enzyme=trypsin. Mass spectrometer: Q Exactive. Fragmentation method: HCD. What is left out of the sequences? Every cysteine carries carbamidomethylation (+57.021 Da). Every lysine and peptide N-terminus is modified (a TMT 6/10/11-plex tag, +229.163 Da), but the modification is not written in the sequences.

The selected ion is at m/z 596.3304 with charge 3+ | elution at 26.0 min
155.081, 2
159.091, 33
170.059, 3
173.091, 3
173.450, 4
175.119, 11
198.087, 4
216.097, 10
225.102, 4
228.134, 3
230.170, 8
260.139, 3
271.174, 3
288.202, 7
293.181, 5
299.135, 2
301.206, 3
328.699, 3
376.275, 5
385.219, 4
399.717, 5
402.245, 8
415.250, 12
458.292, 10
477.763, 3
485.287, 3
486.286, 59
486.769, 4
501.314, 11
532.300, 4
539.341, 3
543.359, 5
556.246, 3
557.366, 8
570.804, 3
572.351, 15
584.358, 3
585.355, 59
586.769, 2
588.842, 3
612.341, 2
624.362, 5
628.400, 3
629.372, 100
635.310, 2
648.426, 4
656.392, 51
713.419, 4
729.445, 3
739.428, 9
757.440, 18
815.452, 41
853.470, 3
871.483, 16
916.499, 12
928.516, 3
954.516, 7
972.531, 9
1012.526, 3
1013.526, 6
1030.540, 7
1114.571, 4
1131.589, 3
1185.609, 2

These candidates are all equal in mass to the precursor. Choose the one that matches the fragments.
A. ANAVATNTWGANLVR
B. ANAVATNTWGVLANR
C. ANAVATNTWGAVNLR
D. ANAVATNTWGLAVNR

Answer: C (ANAVATNTWGAVNLR). How many b and y ions match? 16 for A, 15 for B, 18 for C and 15 for D.

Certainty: 0.99
Fragment ions:
mz,ion
175.119,y1+
288.202,y2+
402.245,y3+
501.314,y4+
572.351,y5+
629.372,y6+
815.452,y7+
916.499,y8+
1030.540,y9+
1131.589,y10+
301.206,b1+
415.250,b2+
486.286,b3+
585.355,b4+
656.392,b5+
757.440,b6+
871.483,b7+
972.531,b8+
271.174,y2-NH3+
385.219,y3-NH3+
612.341,y6-NH3+
399.717,y7-NH3++
1012.526,y9-H2O+
1114.571,y10-NH3+
1185.609,y11-NH3+
739.428,b6-H2O+
853.470,b7-H2O+
954.516,b8-H2O+
458.292,a3+
628.400,a5+
729.445,a6+
155.081,int(AT-H2O)
173.091,int(AT)
198.087,int(TN-H2O)
216.097,int(TN)
228.134,int(NL)
159.091,W immonium
230.170,whole tag